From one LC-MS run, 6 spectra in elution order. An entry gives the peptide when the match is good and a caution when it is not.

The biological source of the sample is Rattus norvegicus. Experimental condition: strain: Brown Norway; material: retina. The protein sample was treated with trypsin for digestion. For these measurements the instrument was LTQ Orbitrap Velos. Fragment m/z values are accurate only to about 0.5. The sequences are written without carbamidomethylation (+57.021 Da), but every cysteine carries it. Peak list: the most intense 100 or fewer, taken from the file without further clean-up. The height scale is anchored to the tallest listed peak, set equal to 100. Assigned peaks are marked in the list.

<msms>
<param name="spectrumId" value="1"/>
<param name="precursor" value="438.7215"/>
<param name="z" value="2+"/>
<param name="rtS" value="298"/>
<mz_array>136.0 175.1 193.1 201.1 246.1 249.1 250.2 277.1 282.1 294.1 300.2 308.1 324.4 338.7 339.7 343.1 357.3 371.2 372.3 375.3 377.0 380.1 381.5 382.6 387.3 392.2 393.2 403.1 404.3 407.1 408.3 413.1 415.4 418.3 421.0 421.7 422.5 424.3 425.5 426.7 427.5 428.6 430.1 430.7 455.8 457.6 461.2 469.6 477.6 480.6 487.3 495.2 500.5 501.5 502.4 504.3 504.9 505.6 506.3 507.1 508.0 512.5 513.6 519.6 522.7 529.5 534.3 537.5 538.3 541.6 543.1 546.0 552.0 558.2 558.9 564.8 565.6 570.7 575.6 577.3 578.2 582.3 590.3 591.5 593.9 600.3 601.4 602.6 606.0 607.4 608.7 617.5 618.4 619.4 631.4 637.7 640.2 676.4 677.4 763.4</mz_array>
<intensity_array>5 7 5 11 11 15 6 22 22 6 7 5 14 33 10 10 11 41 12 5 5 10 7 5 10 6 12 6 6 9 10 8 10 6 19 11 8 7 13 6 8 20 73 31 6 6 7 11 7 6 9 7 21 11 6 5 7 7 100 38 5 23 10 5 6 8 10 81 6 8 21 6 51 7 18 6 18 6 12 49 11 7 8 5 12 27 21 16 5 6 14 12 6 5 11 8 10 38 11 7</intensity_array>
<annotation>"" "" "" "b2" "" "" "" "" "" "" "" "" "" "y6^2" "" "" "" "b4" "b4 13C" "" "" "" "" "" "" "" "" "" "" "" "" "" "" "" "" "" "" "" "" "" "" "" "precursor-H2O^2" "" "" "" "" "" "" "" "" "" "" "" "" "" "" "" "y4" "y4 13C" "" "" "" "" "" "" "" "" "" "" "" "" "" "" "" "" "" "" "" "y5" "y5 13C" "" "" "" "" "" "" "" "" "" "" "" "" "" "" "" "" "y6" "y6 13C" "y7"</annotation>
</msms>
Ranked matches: {"LSVAGNCR": 0.80}

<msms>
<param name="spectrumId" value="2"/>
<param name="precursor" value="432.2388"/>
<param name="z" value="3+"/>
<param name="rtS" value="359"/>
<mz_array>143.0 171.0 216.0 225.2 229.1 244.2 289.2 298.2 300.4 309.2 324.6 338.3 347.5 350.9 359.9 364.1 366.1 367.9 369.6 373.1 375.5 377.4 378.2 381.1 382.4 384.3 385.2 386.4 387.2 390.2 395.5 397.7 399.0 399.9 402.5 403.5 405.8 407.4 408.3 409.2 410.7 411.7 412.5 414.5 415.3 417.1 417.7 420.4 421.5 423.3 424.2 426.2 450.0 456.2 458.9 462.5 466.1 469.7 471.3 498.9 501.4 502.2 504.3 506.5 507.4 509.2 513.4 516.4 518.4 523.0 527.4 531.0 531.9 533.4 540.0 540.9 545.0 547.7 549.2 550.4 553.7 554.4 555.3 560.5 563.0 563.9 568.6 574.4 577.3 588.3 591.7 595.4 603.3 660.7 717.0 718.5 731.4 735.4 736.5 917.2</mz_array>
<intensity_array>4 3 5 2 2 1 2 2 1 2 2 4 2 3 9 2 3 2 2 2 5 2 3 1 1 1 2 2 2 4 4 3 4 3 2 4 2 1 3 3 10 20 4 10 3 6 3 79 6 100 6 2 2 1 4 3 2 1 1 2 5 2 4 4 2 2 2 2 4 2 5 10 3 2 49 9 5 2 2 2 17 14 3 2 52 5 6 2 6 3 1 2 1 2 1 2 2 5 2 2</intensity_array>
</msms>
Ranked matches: unidentified

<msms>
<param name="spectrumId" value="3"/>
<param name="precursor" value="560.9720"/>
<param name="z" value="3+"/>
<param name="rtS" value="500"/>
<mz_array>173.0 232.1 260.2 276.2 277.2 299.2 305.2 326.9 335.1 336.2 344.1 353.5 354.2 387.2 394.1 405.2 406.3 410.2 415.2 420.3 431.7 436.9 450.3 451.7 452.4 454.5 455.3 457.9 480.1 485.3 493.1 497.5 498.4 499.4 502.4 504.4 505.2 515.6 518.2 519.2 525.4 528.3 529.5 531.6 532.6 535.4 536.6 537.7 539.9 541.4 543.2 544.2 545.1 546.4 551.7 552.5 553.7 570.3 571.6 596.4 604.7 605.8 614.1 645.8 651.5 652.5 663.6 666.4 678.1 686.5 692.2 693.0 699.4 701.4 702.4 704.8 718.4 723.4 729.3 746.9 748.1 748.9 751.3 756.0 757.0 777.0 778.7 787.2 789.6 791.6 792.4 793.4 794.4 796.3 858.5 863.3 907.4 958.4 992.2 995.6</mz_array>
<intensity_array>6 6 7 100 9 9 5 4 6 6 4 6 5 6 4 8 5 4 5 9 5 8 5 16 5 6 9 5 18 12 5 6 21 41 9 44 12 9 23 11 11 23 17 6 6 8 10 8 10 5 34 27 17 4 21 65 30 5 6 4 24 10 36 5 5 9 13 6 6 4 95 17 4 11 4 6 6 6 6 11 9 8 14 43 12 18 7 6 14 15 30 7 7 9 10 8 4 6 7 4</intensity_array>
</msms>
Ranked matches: not identified

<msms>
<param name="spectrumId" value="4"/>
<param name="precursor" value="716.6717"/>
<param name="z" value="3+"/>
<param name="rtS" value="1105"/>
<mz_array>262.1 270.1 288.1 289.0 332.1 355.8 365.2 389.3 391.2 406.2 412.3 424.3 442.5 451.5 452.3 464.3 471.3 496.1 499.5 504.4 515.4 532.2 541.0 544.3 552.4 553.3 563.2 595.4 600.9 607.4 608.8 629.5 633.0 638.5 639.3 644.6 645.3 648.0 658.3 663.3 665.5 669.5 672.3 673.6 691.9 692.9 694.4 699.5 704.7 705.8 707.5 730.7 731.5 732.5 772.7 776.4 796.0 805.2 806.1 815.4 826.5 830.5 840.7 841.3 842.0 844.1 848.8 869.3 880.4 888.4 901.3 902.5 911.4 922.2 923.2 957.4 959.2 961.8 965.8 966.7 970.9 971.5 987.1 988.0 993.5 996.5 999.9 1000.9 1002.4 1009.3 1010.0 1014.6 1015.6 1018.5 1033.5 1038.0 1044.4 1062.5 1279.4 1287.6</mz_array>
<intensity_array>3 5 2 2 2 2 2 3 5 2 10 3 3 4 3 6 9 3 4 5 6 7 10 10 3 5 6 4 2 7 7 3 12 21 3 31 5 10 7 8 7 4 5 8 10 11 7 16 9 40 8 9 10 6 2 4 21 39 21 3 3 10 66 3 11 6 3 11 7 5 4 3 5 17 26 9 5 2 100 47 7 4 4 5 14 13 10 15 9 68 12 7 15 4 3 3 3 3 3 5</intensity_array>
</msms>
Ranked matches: unidentified

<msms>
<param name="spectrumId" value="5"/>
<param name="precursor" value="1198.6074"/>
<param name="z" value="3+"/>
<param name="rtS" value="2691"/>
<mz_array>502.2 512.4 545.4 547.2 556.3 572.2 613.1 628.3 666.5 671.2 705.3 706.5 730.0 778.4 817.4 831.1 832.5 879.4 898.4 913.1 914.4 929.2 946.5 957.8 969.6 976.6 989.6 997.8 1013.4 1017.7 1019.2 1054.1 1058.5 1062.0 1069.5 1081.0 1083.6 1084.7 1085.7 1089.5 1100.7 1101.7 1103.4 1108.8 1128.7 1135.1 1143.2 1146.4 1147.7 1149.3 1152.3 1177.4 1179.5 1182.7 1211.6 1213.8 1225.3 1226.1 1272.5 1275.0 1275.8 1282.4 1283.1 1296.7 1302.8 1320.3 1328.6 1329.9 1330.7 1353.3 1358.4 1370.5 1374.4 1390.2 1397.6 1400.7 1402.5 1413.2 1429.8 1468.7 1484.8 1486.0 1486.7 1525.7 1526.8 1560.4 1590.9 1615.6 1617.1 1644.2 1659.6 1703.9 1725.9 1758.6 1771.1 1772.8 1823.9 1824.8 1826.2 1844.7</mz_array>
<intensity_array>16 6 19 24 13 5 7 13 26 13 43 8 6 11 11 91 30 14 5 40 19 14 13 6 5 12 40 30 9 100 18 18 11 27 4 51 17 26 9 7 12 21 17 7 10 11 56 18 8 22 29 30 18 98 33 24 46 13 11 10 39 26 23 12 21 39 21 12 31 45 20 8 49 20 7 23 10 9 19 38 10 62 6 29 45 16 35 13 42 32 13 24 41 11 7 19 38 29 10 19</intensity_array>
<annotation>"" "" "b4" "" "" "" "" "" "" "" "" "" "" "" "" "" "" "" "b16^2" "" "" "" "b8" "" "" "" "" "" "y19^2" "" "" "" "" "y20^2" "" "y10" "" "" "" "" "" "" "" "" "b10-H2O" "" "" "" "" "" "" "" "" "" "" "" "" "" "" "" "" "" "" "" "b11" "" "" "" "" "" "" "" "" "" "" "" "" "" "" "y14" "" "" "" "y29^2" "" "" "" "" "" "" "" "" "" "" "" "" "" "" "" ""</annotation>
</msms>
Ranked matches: {"HRHNSQGEAERGIPKPESDATSEPALFGPHTLK": 0.80}

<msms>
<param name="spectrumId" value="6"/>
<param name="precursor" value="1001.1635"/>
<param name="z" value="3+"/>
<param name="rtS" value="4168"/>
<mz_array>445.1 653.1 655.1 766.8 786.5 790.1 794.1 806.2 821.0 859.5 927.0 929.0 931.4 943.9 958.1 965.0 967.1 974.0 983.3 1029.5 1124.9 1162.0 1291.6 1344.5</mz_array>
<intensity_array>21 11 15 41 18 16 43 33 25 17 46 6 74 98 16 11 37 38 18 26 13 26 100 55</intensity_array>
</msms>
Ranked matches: no confident match